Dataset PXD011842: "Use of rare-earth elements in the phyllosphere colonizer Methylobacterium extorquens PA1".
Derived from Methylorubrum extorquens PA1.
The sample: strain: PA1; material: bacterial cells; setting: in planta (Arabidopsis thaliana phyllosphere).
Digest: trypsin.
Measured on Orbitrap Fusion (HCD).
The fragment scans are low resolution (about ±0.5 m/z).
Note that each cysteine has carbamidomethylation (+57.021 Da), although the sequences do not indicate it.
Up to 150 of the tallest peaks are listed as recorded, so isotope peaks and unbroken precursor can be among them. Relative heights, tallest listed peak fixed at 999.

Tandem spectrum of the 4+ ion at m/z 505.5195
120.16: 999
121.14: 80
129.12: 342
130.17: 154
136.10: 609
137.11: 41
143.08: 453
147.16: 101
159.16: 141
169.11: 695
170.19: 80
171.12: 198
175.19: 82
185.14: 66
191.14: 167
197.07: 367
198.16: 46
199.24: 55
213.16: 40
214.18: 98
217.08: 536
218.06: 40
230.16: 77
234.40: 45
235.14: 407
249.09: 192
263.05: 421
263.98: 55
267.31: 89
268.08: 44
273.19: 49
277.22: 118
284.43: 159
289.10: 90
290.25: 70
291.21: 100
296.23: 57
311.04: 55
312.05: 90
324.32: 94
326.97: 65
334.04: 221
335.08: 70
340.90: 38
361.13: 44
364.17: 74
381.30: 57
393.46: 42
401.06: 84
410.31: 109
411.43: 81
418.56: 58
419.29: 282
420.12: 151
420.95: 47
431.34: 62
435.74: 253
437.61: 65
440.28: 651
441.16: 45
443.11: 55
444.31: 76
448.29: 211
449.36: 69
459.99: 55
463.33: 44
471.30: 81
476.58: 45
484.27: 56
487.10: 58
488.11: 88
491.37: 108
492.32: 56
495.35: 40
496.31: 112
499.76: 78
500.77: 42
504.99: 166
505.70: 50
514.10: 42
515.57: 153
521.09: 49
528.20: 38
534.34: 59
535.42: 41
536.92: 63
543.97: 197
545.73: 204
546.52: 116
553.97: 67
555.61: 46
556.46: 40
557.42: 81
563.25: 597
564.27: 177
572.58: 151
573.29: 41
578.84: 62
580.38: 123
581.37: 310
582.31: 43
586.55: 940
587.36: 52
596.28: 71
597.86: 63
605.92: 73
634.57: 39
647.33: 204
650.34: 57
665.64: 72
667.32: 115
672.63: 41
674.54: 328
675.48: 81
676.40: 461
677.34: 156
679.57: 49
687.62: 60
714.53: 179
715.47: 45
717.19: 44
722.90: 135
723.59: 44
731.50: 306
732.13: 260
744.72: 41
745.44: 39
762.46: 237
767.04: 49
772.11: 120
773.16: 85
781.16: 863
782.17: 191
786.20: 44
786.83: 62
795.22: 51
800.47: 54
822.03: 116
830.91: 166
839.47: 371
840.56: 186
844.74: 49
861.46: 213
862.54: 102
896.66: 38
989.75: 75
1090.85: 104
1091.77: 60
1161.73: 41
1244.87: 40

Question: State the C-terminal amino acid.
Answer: The residue is lysine (K).

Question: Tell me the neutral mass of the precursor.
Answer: Subtract 1.00728 from the m/z and multiply the result by 4: 2018.049 Da.

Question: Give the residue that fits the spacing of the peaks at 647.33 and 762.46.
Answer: The spacing comes out at 115.13. That corresponds to aspartate (D), residue mass 115.03.

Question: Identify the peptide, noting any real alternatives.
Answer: FDPVVNWATKVDLDKGSK, 0.99

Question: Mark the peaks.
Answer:
| m/z | ion |
|---|---|
| 120.16 | immonium F |
| 129.12 | y1-H2O |
| 147.16 | y1 |
| 159.16 | immonium W |
| 235.14 | a2 |
| 263.05 | b2 |
| 273.19 | y3-H2O |
| 291.21 | y3 |
| 324.32 | y6++ |
| 419.29 | y4 |
| 488.11 | y13+++ |
| 495.35 | y9++ |
| 534.34 | y5 |
| 545.73 | y10++ |
| 581.37 | y11++ |
| 586.55 | y16+++ |
| 647.33 | y6 |
| 674.54 | y12++ |
| 731.50 | y13++ |
| 762.46 | y7 |
| 781.16 | y14++ |
| 830.91 | y15++ |
| 861.46 | y8 |
| 862.54 | y8 13C |
| 1161.73 | y11 |

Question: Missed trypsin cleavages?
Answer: 2 found, after K10 and K15.

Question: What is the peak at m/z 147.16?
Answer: The identity of the m/z 147.16 peak is y1: the last residue (K), charge 1+.